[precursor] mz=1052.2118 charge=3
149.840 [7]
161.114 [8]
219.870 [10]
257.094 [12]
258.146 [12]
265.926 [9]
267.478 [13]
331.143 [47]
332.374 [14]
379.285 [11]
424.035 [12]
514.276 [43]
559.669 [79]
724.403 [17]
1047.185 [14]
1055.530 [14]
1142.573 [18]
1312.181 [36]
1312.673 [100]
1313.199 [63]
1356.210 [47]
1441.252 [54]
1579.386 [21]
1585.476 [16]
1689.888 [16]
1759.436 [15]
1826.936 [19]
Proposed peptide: IC[+57.0215]GLSPTTTLAIYFEVVNQHNAPIPQGGR at M+1
Probability correct: 0.55
Lower-ranked matches: none of these - 0.45
Neutral mass: 3153.614 Da (M+1 peak)
Explained peaks: internal GLS (258.15) | b(3) (331.14) | y(5) (514.28) | y(7) (724.40) | y(19)++ (1055.53) | y(24)++ (1312.18) | y(24)++ iso1 (1312.67)

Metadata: Sample organism: Homo sapiens. Enzyme used for proteolysis: trypsin. Method used for fragmentation: HCD.